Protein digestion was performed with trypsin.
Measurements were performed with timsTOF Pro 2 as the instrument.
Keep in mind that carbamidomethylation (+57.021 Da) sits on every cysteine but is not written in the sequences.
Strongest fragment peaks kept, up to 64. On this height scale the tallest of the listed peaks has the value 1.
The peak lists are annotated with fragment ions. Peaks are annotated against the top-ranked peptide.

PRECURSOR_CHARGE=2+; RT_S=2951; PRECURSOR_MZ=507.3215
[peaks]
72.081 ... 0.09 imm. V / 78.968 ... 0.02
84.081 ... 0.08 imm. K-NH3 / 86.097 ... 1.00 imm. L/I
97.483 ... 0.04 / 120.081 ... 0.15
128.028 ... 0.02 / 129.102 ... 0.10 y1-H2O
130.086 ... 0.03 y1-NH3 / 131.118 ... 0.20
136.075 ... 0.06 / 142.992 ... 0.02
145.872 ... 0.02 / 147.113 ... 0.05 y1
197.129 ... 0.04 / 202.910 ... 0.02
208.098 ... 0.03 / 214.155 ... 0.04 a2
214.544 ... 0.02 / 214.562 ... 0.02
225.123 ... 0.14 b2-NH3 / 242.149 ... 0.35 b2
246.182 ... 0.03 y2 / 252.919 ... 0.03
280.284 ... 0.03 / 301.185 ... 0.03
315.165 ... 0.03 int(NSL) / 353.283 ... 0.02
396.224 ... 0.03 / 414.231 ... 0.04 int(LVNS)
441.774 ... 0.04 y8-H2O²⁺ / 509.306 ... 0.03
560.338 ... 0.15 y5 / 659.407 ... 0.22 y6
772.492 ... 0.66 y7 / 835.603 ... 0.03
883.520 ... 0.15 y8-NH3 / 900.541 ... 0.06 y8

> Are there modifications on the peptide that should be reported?
No modification to report.

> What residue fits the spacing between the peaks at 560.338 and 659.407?
The interval measures 99.069 and matches valine (V), residue mass 99.068.

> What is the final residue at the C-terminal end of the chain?
The residue is lysine (K).

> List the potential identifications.
IQLVNSLVK (firm, 99%)

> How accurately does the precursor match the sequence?
With a calculated m/z of 507.3213, the error comes to +0.4 ppm.

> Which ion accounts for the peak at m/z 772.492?
The peak at m/z 772.492 belongs to y7, i.e. the last 7 residues (LVNSLVK), charge 1+.

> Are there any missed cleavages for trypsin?
No.